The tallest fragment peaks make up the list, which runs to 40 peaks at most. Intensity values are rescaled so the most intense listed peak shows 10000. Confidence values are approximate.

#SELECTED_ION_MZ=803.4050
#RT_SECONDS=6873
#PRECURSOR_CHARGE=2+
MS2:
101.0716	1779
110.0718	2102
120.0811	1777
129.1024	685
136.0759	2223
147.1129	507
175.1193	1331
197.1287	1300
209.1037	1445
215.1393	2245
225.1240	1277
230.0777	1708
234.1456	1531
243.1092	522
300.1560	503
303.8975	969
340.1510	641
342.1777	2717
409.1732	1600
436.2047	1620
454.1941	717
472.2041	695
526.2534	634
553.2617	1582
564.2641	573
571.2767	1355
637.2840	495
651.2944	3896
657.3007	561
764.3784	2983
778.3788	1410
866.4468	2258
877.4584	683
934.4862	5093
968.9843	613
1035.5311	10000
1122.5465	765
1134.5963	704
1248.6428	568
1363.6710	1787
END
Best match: ELDNVTGLLSQSDSK (confidence 99%)
Mods: none | Intensity explained: 65% | Backbone bonds with an ion: 12 of 14 | Source protein: Myosin-9 (MYH9, P35579) | Location: 1281-1295 | Residues whose order the peaks leave open: E1-L2, S12-D13
Assignments:
147.1129  y1
234.1456  y2
436.2047  y4
564.2641  y5
651.2944  y6
764.3784  y7
877.4584  y8
934.4862  y9
1035.5311  y10
1134.5963  y11
1248.6428  y12
1363.6710  y13
472.2041  b4
571.2767  b5
129.1024  y1-18
225.1240  b2-18
340.1510  b3-18
454.1941  b4-18
553.2617  b5-18
215.1393  a2
230.0777  internal DN
101.0716  immonium Q

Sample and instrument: This sample is of Homo sapiens origin. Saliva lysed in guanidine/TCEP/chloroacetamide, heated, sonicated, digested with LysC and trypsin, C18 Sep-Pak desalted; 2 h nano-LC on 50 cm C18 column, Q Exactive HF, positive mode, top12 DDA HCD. The fragmentation method was HCD.